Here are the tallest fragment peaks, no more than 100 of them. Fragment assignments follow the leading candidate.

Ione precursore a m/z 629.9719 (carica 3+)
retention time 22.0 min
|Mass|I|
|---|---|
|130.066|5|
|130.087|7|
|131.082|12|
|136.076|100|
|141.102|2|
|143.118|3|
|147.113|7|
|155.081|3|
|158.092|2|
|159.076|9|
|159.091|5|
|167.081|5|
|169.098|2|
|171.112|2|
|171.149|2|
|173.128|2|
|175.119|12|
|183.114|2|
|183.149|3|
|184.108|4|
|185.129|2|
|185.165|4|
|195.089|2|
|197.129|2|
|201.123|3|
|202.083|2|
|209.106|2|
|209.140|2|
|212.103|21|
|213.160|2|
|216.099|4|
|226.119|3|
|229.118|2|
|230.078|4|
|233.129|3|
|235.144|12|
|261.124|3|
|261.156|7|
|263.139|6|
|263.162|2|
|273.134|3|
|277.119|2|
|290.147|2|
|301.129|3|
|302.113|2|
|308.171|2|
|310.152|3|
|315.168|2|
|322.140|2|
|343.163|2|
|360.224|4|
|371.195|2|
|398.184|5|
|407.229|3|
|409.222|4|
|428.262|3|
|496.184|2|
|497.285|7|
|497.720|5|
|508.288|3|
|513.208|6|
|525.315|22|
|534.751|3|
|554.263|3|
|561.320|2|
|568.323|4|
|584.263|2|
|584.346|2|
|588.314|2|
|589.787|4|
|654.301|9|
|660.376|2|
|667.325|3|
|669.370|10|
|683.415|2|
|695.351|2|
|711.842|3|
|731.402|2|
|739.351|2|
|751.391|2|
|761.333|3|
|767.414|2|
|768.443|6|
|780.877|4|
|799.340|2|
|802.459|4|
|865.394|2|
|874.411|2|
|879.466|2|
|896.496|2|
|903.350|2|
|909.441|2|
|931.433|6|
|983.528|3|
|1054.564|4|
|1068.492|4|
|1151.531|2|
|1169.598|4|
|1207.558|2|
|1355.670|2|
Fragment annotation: y1-NH3 at 130.087 | y2^2 at 131.082 | immonium Y at 136.076 | y1 at 147.113 | b2 at 159.076 | immonium W at 159.091 | int VT-CO at 173.128 | int VT-H2O at 183.114 | int PN-CO at 184.108 | int VT at 201.123 | int AH at 209.106 | int PN at 212.103 | int SQ at 216.099 | int YP-CO at 233.129 | int YP at 261.124 | y2 at 261.156 | int NW-CO at 273.134 | int NW at 301.129 | int WD at 302.113 | int AHV at 308.171 | int TAH at 310.152 | int SQV at 315.168 | b3 at 322.140 | y3 at 360.224 | int PNW at 398.184 | int VTAH at 409.222 | y4 at 497.285 | int PNWD at 513.208 | y5 at 568.323 | y6 at 669.370 | y7 at 768.443 | y8-NH3 at 879.466 | y8 at 896.496 | y9 at 983.528 | y10 at 1054.564 | y11 at 1169.598 | y12 at 1355.670
Candidate: SAYPNWDASQVTAHVNK 99%
PTMs: none
Calculated mass: 1886.8911 Da
Bond coverage: 14 of 16
From protein: ABC transporter, ATP-binding protein NrtD (NITMOv2_1273, A0A0K2G9Q5)
Organism: Nitrospira moscoviensis

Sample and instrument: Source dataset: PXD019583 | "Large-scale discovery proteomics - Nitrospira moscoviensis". Organism of origin: Nitrospira moscoviensis. Conditions of this sample: strain: M-1; genome: NZ_CP011801.1; material: cells; medium: NOB mineral salts medium with nitrite; setting: membrane bioreactor, steady state; extract: membrane protein fraction (DDM solubilised). Proteolysis: trypsin. Spectra from Q Exactive.